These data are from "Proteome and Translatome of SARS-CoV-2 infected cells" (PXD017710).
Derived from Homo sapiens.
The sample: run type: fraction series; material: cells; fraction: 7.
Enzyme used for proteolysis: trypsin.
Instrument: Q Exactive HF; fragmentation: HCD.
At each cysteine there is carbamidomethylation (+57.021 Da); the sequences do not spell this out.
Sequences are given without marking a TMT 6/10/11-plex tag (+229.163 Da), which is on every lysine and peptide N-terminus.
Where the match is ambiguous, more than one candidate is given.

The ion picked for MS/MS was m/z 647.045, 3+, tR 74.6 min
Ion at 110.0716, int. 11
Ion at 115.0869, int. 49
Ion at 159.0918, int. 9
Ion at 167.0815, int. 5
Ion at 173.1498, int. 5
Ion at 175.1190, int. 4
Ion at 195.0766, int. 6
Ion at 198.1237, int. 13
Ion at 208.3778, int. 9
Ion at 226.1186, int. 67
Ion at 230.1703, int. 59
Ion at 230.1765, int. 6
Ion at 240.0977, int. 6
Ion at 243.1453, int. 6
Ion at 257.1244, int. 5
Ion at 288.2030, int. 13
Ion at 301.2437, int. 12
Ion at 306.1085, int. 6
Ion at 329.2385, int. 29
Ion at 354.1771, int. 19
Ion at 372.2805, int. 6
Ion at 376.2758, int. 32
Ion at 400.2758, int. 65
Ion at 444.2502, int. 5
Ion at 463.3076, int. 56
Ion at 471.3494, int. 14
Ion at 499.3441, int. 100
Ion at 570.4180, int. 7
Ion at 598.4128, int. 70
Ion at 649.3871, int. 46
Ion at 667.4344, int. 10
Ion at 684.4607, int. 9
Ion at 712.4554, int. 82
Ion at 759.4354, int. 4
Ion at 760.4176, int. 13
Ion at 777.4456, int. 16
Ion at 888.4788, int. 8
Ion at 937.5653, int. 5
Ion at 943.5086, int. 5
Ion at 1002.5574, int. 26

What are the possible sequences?
#1 VAVVNPQPQQWSK [99%]

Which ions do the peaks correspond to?
159.0918 -> immonium W, 198.1237 -> internal PQ-CO, 226.1186 -> internal PQ, 230.1703 -> intact tag, 257.1244 -> internal QQ, 301.2437 -> a1, 329.2385 -> b1, 354.1771 -> internal QPQ, 372.2805 -> a2, 376.2758 -> y1, 400.2758 -> b2, 444.2502 -> y5-H2O++, 463.3076 -> y2, 471.3494 -> a3, 499.3441 -> b3, 570.4180 -> a4, 598.4128 -> b4, 649.3871 -> y3, 684.4607 -> a5, 712.4554 -> b5, 759.4354 -> y4-H2O, 760.4176 -> y4-NH3, 777.4456 -> y4, 888.4788 -> y5-NH3, 937.5653 -> b7, 1002.5574 -> y6

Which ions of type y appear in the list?
y1, y2, y3, y4 and y6.